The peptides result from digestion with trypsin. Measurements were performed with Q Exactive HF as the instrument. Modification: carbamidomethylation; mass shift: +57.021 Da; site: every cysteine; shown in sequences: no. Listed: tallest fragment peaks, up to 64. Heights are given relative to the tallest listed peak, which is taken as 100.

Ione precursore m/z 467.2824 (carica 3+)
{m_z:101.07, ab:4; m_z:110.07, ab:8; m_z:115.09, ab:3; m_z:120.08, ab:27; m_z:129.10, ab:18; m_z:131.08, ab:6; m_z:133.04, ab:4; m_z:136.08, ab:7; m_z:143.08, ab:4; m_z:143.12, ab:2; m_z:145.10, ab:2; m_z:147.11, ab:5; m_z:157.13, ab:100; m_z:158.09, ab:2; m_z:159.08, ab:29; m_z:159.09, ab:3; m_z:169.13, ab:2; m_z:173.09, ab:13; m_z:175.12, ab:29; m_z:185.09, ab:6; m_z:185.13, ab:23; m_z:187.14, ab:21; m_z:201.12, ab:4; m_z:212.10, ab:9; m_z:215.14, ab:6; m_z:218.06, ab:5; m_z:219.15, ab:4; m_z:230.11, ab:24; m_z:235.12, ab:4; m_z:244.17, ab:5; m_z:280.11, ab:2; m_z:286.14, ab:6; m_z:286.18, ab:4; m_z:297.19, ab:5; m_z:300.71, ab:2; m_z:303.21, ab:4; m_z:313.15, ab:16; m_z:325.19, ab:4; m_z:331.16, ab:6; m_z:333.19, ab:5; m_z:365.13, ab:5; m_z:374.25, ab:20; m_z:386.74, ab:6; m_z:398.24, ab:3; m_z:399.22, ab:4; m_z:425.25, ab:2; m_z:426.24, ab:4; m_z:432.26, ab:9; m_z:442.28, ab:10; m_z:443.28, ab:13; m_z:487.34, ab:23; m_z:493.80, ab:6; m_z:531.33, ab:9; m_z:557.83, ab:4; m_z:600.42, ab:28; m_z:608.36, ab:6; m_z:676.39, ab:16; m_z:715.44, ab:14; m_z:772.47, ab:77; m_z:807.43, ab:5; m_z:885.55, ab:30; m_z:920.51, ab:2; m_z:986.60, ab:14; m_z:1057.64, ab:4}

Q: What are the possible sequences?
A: {"AITGATLGDIIAKR": "99%"}

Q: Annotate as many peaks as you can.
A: 157.13: a2 | 772.47: y7 | 885.55: y8 | 159.08: int. TG | 175.12: y1 | 600.42: y5 | 230.11: int. TGA | 185.13: b2 | 487.34: y4 | 187.14: int. IT-CO | 374.25: y3 | 986.60: y9 | 715.44: y6 | 173.09: int. AT | 443.28: y8^2 | 212.10: int. TGA-H2O | 215.14: int. IT | 386.74: y7^2 | 493.80: y9^2 | 286.14: int. LGD | 131.08: int. TG-CO | 608.36: y12^2 | 331.16: int. TGAT | 325.19: b4-H2O | 286.18: b3 | 1057.64: y10 | 303.21: y2 | 399.22: int. LGDI | 557.83: y11^2 | 158.09: y1-NH3 | 300.71: y5^2 | 145.10: int. AT-CO

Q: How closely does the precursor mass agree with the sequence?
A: +4.2 ppm, based on a calculated m/z of 467.2804.

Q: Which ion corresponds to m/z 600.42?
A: The peak at m/z 600.42 is y5: the last 5 residues (IIAKR), charge 1+.

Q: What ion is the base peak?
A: mz=157.13; ion=a2; description=the first 2 residues (AI), charge 1+, minus CO